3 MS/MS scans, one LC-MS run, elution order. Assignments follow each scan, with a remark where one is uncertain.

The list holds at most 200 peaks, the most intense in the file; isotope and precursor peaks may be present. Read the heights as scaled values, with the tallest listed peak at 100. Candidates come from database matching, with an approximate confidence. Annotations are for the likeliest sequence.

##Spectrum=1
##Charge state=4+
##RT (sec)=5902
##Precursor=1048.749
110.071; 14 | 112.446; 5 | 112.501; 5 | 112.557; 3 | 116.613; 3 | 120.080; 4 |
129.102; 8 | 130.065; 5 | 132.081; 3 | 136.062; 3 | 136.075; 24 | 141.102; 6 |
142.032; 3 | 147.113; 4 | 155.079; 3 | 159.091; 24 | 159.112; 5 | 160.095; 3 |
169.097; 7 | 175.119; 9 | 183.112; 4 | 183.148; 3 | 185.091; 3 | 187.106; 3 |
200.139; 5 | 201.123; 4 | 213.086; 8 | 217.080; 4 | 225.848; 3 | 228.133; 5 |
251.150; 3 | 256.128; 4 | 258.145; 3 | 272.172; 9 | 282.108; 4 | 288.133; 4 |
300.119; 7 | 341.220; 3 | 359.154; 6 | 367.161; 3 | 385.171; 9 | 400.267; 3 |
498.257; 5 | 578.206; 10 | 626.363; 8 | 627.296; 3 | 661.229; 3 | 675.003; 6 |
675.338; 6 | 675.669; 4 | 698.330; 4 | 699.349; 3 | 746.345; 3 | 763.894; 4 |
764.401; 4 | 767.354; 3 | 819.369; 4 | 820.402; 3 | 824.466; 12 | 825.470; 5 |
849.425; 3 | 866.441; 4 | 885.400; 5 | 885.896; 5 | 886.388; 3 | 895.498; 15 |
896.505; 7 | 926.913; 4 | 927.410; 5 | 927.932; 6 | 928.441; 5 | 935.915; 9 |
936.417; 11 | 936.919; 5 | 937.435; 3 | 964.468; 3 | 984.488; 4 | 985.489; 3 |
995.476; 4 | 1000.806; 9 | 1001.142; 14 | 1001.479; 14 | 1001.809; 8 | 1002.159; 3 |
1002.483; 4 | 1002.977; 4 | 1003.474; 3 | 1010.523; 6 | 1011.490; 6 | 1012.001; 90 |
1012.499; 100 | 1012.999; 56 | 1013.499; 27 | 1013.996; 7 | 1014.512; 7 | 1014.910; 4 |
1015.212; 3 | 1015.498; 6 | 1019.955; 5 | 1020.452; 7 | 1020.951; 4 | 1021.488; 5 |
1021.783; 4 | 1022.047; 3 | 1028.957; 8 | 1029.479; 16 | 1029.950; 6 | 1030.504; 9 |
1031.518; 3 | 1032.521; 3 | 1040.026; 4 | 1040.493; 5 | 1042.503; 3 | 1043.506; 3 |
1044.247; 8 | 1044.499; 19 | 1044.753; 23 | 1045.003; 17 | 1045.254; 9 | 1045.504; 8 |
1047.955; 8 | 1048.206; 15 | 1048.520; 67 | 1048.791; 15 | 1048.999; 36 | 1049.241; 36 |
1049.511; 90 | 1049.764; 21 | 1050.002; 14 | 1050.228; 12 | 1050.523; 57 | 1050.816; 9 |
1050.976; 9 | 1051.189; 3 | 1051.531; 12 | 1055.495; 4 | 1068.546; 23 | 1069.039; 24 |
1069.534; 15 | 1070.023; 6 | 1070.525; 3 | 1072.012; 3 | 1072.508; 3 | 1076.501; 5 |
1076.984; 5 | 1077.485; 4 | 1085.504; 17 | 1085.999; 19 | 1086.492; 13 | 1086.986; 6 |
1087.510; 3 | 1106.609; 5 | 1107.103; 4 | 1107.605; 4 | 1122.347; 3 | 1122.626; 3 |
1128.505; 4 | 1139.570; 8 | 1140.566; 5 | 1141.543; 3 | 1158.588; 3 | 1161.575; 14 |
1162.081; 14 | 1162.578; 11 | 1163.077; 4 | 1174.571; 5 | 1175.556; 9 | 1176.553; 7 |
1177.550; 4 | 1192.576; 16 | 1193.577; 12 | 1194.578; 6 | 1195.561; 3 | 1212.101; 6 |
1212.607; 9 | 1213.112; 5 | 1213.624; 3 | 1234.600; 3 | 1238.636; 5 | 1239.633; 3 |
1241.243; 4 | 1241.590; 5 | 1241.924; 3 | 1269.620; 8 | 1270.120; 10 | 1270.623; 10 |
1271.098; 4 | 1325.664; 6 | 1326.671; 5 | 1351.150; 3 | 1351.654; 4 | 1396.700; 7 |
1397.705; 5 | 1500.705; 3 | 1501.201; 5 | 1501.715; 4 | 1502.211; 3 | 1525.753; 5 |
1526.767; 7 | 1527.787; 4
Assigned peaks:
175.119 y(1)
272.172 y(2)
400.267 y(3)
626.363 y(5)
824.466 y(7)
895.498 y(8)
1010.523 y(9)
1139.570 y(10)
1238.636 y(11)
1325.664 y(12)
1396.700 y(13)
1525.753 y(14)
1012.001 y(19)²⁺
675.003 y(19)³⁺
1068.546 y(20)²⁺
1161.575 y(21)²⁺
1212.101 y(22)²⁺
1269.620 y(23)²⁺
1351.150 y(24)²⁺
1500.705 y(27)²⁺
1000.806 y(27)³⁺
228.133 b(2)
341.220 b(3)
866.441 b(7)
1192.576 b(9)
746.345 b(12)²⁺
885.400 b(14)²⁺
935.915 b(15)²⁺
1028.957 b(16)²⁺
1085.504 b(17)²⁺
849.425 b(7)-NH3
1011.490 b(8)-H2O
1174.571 b(9)-H2O
1175.556 b(9)-NH3
819.369 b(13)-NH3²⁺
926.913 b(15)-H2O²⁺
927.410 b(15)-NH3²⁺
1019.955 b(16)-H2O²⁺
1020.452 b(16)-NH3²⁺
1076.501 b(17)-H2O²⁺
1076.984 b(17)-NH3²⁺
200.139 a(2)
1044.247 parent-H2O⁴⁺
1044.499 parent-NH3⁴⁺
141.102 internal PA-CO
159.112 internal SV-CO
169.097 internal PA
185.091 internal PD-CO
187.106 internal SV
213.086 internal PD
217.080 internal DT
251.150 internal LH
256.128 internal PAS
258.145 internal EK
282.108 internal PDS-H2O
288.133 internal TW
300.119 internal PDS
385.171 internal PASE
498.257 internal PASEI
578.206 internal PDSYD
627.296 internal PASEIE
110.071 imm(H)
136.075 imm(Y)
159.091 imm(W)
160.095 imm(W) iso1
675.338 y(19)³⁺ iso1
675.669 y(19)³⁺ iso2
825.470 y(7) iso1
885.896 b(14)²⁺ iso1
896.505 y(8) iso1
936.417 b(15)²⁺ iso1
936.919 b(15)²⁺ iso2
1001.142 y(27)³⁺ iso1
1001.479 y(27)³⁺ iso2
1001.809 y(27)³⁺ iso3
1012.499 y(19)²⁺ iso1
1012.999 y(19)²⁺ iso2
1013.499 y(19)²⁺ iso3
1020.951 b(16)-NH3²⁺ iso1
1044.753 parent-NH3⁴⁺ iso1
1045.003 parent-NH3⁴⁺ iso2
1045.254 parent-NH3⁴⁺ iso3
1069.039 y(20)²⁺ iso1
1069.534 y(20)²⁺ iso2
1077.485 b(17)-NH3²⁺ iso1
1085.999 b(17)²⁺ iso1
1086.492 b(17)²⁺ iso2
1086.986 b(17)²⁺ iso3
1140.566 y(10) iso1
1162.081 y(21)²⁺ iso1
1162.578 y(21)²⁺ iso2
1163.077 y(21)²⁺ iso3
1176.553 b(9)-NH3 iso1
1177.550 b(9)-NH3 iso2
1193.577 b(9) iso1
1194.578 b(9) iso2
1212.607 y(22)²⁺ iso1
1213.112 y(22)²⁺ iso2
1213.624 y(22)²⁺ iso3
1239.633 y(11) iso1
1270.120 y(23)²⁺ iso1
1270.623 y(23)²⁺ iso2
1326.671 y(12) iso1
1351.654 y(24)²⁺ iso1
1397.705 y(13) iso1
1501.201 y(27)²⁺ iso1
1526.767 y(14) iso1
Likeliest peptide: QVLLHW[Dioxidation]GYYPDSYDTWIPASEIEASVEDAPTPEKPR [favoured]

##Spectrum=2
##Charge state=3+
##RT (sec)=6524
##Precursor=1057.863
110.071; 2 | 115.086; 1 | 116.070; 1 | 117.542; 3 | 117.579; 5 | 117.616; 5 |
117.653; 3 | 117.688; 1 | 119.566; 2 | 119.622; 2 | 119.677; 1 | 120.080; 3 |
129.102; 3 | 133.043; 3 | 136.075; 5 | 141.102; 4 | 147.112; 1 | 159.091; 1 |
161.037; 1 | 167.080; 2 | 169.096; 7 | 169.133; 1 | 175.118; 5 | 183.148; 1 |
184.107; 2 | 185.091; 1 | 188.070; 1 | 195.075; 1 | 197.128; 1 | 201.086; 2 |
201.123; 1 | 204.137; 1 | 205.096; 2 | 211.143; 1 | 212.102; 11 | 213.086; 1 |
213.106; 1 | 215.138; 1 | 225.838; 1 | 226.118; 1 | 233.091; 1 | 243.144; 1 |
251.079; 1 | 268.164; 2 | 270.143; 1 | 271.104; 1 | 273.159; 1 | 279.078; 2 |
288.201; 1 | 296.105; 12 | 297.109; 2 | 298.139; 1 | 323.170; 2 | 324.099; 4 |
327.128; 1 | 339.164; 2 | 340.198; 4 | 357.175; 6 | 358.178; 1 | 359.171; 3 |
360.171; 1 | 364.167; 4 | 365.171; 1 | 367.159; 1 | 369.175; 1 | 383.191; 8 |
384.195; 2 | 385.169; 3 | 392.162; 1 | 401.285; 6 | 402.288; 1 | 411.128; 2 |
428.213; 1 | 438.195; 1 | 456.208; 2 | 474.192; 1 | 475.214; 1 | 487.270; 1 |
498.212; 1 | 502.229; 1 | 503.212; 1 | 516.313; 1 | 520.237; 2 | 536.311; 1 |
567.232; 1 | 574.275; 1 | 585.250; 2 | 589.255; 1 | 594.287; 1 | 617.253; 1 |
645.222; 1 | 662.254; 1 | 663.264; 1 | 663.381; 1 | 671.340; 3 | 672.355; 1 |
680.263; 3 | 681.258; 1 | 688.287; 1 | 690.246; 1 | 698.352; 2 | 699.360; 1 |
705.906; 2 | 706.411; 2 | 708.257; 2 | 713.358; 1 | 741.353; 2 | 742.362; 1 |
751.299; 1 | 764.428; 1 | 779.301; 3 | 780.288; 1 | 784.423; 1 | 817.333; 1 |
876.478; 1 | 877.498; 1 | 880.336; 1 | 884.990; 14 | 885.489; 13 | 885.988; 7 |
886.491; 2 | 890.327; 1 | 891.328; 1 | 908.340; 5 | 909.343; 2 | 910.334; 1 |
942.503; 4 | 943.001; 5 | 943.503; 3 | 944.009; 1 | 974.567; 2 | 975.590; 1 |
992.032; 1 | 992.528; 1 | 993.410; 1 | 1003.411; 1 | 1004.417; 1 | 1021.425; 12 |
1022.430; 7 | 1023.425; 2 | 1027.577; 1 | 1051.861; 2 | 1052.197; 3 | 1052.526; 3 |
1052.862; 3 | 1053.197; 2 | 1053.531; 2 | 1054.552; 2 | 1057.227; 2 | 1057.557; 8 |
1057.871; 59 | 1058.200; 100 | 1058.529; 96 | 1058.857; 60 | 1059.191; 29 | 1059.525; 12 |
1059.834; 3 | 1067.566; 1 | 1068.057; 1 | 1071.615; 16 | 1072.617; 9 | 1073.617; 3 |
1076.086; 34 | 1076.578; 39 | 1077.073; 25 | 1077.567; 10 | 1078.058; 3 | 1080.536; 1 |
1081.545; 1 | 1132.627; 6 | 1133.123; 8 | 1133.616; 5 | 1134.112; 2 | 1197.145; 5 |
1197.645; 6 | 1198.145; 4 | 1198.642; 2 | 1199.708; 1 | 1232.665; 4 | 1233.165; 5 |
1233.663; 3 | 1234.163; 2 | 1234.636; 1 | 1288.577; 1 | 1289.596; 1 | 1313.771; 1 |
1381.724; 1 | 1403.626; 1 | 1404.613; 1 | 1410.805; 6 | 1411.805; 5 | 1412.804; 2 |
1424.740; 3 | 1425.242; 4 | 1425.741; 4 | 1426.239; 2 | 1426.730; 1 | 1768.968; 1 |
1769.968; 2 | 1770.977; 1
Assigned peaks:
175.118 y(1)
288.201 y(2)
401.285 y(3)
516.313 y(4)
663.381 y(5)
764.428 y(6)
974.567 y(8)
1071.615 y(9)
536.311 y(9)²⁺
1199.708 y(10)
1410.805 y(12)
705.906 y(12)²⁺
1768.968 y(15)
884.990 y(15)²⁺
942.503 y(16)²⁺
992.032 y(17)²⁺
1076.086 y(19)²⁺
1132.627 y(20)²⁺
1197.145 y(21)²⁺
1232.665 y(22)²⁺
1424.740 y(26)²⁺
324.099 b(2)
411.128 b(3)
708.257 b(6)
779.301 b(7)
908.340 b(8)
1021.425 b(9)
1288.577 b(12)
1403.626 b(13)
876.478 y(15)-NH3²⁺
1067.566 y(19)-NH3²⁺
690.246 b(6)-H2O
890.327 b(8)-H2O
1003.411 b(9)-H2O
133.043 a(1)
296.105 a(2)
1051.861 parent-H2O³⁺
141.102 internal PA-CO
169.096 internal PA
183.148 internal IP-CO
184.107 internal PN-CO
185.091 internal DP-CO
197.128 internal LT-H2O
201.086 internal AE
201.123 internal SL
211.143 internal IP
212.102 internal PN
213.086 internal DP
215.138 internal LT
243.144 internal NK
268.164 internal PAV
298.139 internal D[Dehydrated]SL
327.128 internal DPN
340.198 internal PNK
359.171 internal PNF
369.175 internal D[Dehydrated]SLA
383.191 internal PAVD
385.169 internal SD[Dehydrated]SL
594.287 internal PAVDPN
671.340 internal PPLTFD
120.080 imm(F)
136.075 imm(Y)
213.106 internal PN iso1
297.109 a(2) iso1
360.171 internal PNF iso1
384.195 internal PAVD iso1
402.288 y(3) iso1
706.411 y(12)²⁺ iso1
885.489 y(15)²⁺ iso1
885.988 y(15)²⁺ iso2
886.491 y(15)²⁺ iso3
891.328 b(8)-H2O iso1
909.343 b(8) iso1
943.001 y(16)²⁺ iso1
943.503 y(16)²⁺ iso2
944.009 y(16)²⁺ iso3
992.528 y(17)²⁺ iso1
1004.417 b(9)-H2O iso1
1022.430 b(9) iso1
1023.425 b(9) iso2
1052.197 parent-H2O³⁺ iso1
1052.526 parent-H2O³⁺ iso2
1052.862 parent-H2O³⁺ iso3
1072.617 y(9) iso1
1073.617 y(9) iso2
1133.123 y(20)²⁺ iso1
1133.616 y(20)²⁺ iso2
1134.112 y(20)²⁺ iso3
1197.645 y(21)²⁺ iso1
1198.145 y(21)²⁺ iso2
1198.642 y(21)²⁺ iso3
1233.165 y(22)²⁺ iso1
1233.663 y(22)²⁺ iso2
1234.163 y(22)²⁺ iso3
1411.805 y(12) iso1
1412.804 y(12) iso2
1425.242 y(26)²⁺ iso1
1425.741 y(26)²⁺ iso2
1426.239 y(26)²⁺ iso3
1769.968 y(15) iso1
1770.977 y(15) iso2
Likeliest peptide: C[Carbamidomethyl]YSD[Dehydrated]SLAEIPAVDPNFPNKPPLTFDIIR [uncertain] or C[Carbamidomethyl]YSDS[Dehydrated]LAEIPAVDPNFPNKPPLTFDIIR [outside chance]

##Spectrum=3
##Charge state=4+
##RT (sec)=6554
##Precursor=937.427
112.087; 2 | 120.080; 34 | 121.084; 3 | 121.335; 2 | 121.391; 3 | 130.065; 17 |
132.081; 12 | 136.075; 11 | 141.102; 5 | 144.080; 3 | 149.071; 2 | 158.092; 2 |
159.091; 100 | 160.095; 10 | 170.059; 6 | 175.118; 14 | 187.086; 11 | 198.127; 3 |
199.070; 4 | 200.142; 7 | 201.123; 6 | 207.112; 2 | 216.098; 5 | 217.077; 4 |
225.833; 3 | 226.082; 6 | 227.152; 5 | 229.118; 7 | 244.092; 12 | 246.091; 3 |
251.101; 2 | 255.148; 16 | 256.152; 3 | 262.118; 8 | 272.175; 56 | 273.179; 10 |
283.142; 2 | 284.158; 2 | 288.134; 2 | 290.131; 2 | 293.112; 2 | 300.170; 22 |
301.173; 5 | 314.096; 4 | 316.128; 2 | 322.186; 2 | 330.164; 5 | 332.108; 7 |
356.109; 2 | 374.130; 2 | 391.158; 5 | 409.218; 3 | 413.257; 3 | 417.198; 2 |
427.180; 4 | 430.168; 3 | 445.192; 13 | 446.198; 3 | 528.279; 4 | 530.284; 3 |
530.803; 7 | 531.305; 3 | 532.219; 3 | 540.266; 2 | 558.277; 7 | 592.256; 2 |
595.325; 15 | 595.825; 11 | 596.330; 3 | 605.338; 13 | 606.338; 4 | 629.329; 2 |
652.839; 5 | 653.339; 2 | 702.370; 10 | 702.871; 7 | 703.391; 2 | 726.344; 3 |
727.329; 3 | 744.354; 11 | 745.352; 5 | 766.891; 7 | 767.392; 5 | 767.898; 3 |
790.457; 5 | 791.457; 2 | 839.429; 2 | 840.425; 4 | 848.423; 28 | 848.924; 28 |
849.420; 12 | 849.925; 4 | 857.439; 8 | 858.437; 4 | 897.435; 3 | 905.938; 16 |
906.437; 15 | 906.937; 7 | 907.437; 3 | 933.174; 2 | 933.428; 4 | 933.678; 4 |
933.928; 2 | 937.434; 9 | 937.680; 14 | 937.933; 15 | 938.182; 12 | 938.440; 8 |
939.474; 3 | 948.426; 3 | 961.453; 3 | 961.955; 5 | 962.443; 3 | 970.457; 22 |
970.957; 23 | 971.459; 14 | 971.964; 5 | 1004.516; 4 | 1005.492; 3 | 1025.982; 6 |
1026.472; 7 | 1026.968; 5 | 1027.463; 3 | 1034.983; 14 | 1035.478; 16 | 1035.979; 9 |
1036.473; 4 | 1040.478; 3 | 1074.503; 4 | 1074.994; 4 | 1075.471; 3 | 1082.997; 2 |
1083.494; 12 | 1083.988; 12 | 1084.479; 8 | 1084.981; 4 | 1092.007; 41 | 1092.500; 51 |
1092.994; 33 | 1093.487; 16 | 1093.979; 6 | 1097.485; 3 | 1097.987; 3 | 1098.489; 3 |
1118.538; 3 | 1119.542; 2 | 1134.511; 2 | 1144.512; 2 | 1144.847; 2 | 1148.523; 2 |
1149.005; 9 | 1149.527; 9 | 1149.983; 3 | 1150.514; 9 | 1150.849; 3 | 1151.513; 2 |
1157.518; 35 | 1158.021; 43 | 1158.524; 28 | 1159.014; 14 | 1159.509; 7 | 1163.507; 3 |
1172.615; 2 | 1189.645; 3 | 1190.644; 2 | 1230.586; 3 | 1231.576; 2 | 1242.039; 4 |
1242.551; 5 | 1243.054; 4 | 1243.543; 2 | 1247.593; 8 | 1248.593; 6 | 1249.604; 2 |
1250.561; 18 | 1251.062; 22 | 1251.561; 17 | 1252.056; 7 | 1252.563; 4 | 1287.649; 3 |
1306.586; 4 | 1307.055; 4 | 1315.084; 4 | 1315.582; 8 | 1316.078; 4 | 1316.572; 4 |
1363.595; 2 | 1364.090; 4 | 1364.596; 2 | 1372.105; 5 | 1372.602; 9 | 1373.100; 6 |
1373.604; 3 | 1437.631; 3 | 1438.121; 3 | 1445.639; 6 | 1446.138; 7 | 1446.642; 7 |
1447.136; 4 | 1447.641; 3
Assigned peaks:
175.118 y(1)
322.186 y(2)
409.218 y(3)
605.338 y(5)
790.457 y(6)
530.803 y(8)²⁺
1189.645 y(9)
595.325 y(9)²⁺
652.839 y(10)²⁺
702.370 y(11)²⁺
766.891 y(12)²⁺
848.423 y(13)²⁺
905.938 y(14)²⁺
970.457 y(15)²⁺
1034.983 y(16)²⁺
1092.007 y(17)²⁺
1157.518 y(18)²⁺
1250.561 y(19)²⁺
1315.084 y(20)²⁺
1372.105 y(21)²⁺
1445.639 y(22)²⁺
300.170 b(2)
413.257 b(3)
528.279 b(4)
629.329 b(5)
744.354 b(6)
857.439 b(7)
1004.516 b(8)
1118.538 b(9)
1247.593 b(10)
158.092 y(1)-NH3
1172.615 y(9)-NH3
1287.649 y(10)-NH3
897.435 y(14)-NH3²⁺
961.453 y(15)-H2O²⁺
961.955 y(15)-NH3²⁺
1025.982 y(16)-H2O²⁺
1082.997 y(17)-H2O²⁺
1083.494 y(17)-NH3²⁺
1148.523 y(18)-H2O²⁺
1149.005 y(18)-NH3²⁺
1242.039 y(19)-NH3²⁺
1306.586 y(20)-NH3²⁺
1363.595 y(21)-NH3²⁺
726.344 b(6)-H2O
839.429 b(7)-H2O
272.175 a(2)
933.174 parent-NH3⁴⁺
937.434 parent⁴⁺
201.123 internal LD-CO
216.098 internal NE-CO
226.082 internal NE-H2O
229.118 internal LD
244.092 internal NE
246.091 internal MN
262.118 internal FN
284.158 internal PVS
288.134 internal EW-CO
293.112 internal YE
314.096 internal DTD-H2O
316.128 internal EW
330.164 internal LDT
332.108 internal DTD
391.158 internal FNE
430.168 internal NEW
445.192 internal LDTD
112.087 imm(R-NH3)
120.080 imm(F)
136.075 imm(Y)
159.091 imm(W)
121.084 imm(F) iso1
160.095 imm(W) iso1
273.179 a(2) iso1
301.173 b(2) iso1
446.198 internal LDTD iso1
531.305 y(8)²⁺ iso1
595.825 y(9)²⁺ iso1
596.330 y(9)²⁺ iso2
606.338 y(5) iso1
653.339 y(10)²⁺ iso1
702.871 y(11)²⁺ iso1
745.352 b(6) iso1
767.392 y(12)²⁺ iso1
767.898 y(12)²⁺ iso2
791.457 y(6) iso1
848.924 y(13)²⁺ iso1
849.420 y(13)²⁺ iso2
849.925 y(13)²⁺ iso3
858.437 b(7) iso1
906.437 y(14)²⁺ iso1
906.937 y(14)²⁺ iso2
907.437 y(14)²⁺ iso3
933.428 parent-NH3⁴⁺ iso1
933.678 parent-NH3⁴⁺ iso2
933.928 parent-NH3⁴⁺ iso3
937.680 parent⁴⁺ iso1
937.933 parent⁴⁺ iso2
938.182 parent⁴⁺ iso3
970.957 y(15)²⁺ iso1
971.459 y(15)²⁺ iso2
971.964 y(15)²⁺ iso3
1035.478 y(16)²⁺ iso1
1035.979 y(16)²⁺ iso2
1036.473 y(16)²⁺ iso3
1083.988 y(17)-NH3²⁺ iso1
1092.500 y(17)²⁺ iso1
1092.994 y(17)²⁺ iso2
1093.487 y(17)²⁺ iso3
1119.542 b(9) iso1
1158.021 y(18)²⁺ iso1
1158.524 y(18)²⁺ iso2
1190.644 y(9) iso1
1242.551 y(19)-NH3²⁺ iso1
1243.054 y(19)-NH3²⁺ iso2
1248.593 b(10) iso1
1249.604 b(10) iso2
1251.062 y(19)²⁺ iso1
1251.561 y(19)²⁺ iso2
1252.056 y(19)²⁺ iso3
1315.582 y(20)²⁺ iso1
1316.078 y(20)²⁺ iso2
1316.572 y(20)²⁺ iso3
1364.090 y(21)-NH3²⁺ iso1
1364.596 y(21)-NH3²⁺ iso2
1372.602 y(21)²⁺ iso1
1373.100 y(21)²⁺ iso2
1373.604 y(21)²⁺ iso3
1446.138 y(22)²⁺ iso1
1446.642 y(22)²⁺ iso2
1447.136 y(22)²⁺ iso3
Likeliest peptide: WILDTDIFNEWMNEEDYEVDENRK[Carbamidomethyl]PVSFR [probable]
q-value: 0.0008

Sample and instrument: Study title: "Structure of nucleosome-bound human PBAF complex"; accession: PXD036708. The specimen is from Homo sapiens. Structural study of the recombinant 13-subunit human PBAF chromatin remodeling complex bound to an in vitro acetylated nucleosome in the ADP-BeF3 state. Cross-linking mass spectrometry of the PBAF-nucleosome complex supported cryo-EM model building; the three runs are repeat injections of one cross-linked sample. Recorded for this sample: strain: Expi293F; material: purified recombinant PBAF complex bound to acetylated nucleosome; treatment: DSS cross-linking with ADP-BeF3. The digesting enzyme was trypsin. The measurements used Q Exactive as the mass spectrometer and HCD for fragmentation.